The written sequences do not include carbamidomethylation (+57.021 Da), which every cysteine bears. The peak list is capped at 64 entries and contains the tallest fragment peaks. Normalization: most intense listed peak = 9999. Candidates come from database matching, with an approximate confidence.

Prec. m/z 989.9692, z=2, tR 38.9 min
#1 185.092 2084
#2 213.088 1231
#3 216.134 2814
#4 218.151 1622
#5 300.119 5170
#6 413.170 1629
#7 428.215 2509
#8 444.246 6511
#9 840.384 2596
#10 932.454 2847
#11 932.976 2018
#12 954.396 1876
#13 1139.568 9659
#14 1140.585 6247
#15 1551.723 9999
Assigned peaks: y2+ = 218.151, y4+ = 444.246, y12+ = 1139.568, y16+ = 1551.723, y19++ = 932.454, b2+ = 213.088, b3+ = 300.119, b4+ = 428.215, b8+ = 840.384, a2+ = 185.092, SK internal = 216.134, PDAE internal = 413.170
Possible identities: {"DPSKPDAEPEAGAAAQPEAK": 0.90}
Modifications: none; Chemical formula: C83H131N23O33; Bond coverage: 7 of 19; Species: Pseudomonas aeruginosa; Observed mass: 1977.924 Da

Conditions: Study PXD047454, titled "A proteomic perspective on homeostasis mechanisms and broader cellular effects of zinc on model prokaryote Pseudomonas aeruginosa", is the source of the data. The sample analysed here came from Pseudomonas aeruginosa PAO1. Recorded for this sample: material: cells; medium: M9 minimal medium; time: 16 h (mid-log phase). Protein digestion was performed with trypsin. Measurements were performed with Q Exactive as the instrument.